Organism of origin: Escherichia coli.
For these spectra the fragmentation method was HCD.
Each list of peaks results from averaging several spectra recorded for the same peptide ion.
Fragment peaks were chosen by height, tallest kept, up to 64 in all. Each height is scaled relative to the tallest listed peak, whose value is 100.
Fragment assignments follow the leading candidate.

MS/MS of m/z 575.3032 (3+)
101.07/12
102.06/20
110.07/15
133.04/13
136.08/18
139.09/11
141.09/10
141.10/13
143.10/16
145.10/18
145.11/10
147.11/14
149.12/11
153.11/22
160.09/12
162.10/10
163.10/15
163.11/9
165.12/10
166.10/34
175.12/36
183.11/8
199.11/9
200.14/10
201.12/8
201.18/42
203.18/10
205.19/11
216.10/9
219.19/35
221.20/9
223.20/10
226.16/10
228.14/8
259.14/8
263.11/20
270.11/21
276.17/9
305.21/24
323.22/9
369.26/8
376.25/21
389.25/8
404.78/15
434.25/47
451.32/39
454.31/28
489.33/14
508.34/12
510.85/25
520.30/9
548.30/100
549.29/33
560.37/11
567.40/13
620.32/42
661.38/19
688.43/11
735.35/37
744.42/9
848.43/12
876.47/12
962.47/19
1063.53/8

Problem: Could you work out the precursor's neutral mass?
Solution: The m/z less the proton mass (1.00728), all multiplied by 3, is 1722.888 Da.

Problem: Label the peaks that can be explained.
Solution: b2 at 548.30; b1 at 434.25; y5 at 620.32; y6 at 735.35; y1 at 175.12; b2 isotope at 549.29; tag ion at 305.21; imm(E) at 102.06; y8 at 962.47; b3 at 661.38; imm(C(cam)) at 133.04; b5 at 876.47; y7 at 848.43; y2 at 276.17; a2 at 520.30; b4-H2O at 744.42; y3 at 389.25; y2-NH3 at 259.14; y9 at 1063.53

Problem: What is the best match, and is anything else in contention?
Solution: (+304.21)-ENITNLDAC(+57.02)ITR
Certainty: 99%

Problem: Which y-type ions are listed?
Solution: y1, y2, y3, y5, y6, y7, y8 and y9.